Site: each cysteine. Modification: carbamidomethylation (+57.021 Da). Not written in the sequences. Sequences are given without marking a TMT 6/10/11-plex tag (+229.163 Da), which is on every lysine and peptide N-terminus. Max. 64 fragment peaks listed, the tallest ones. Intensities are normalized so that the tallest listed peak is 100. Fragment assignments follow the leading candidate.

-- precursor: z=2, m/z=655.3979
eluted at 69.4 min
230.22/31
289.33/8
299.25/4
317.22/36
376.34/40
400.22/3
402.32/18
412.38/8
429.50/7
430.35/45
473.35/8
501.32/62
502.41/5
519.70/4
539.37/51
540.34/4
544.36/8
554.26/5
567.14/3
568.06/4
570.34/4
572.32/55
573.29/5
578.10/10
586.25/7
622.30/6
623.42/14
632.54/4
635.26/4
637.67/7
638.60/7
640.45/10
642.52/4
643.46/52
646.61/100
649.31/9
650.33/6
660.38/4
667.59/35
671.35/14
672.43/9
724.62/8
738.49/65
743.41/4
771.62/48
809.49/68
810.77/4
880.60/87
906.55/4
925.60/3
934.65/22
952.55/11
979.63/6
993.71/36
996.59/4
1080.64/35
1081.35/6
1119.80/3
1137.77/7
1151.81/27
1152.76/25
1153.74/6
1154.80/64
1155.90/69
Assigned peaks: 376.34 [y1], 539.37 [y2], 667.59 [y3], 738.49 [y4], 809.49 [y5], 880.60 [y6], 993.71 [y7], 317.22 [b1], 430.35 [b2], 501.32 [b3], 572.32 [b4], 643.46 [b5], 771.62 [b6], 934.65 [b7], 412.38 [b2-H2O], 289.33 [a1], 402.32 [a2], 473.35 [a3], 544.36 [a4], 906.55 [a7], 646.61 [parent-H2O 2+], 502.41 [b3 13C], 540.34 [y2 13C], 573.29 [b4 13C]
Interpretation: SIAAAQYK (prob. 99%)
PTMs: only the fixed ones | Mass error: +0.4 ppm | Intensity explained: 65% | Cleavages seen: 7 of 7 | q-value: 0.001 | Protein match: Narbonolide/10-deoxymethynolide synthase PikA1 (PAPYR_8948, A0ABQ8U9J5) | Protein's organism: Paratrimastix pyriformis | Peptide ends: one end was not made by the enzyme | Stretches of unproven order: none

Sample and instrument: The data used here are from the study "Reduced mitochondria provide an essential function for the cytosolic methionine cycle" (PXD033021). The sample was taken from Paratrimastix pyriformis. Experimental condition: material: cells; tmt channels: differential centrifugation subcellular fractions (LOPIT). For digestion, trypsin was used. Acquisition details: instrument Orbitrap Fusion, fragmentation CID. Expect fragment mass errors of up to 0.5 m/z.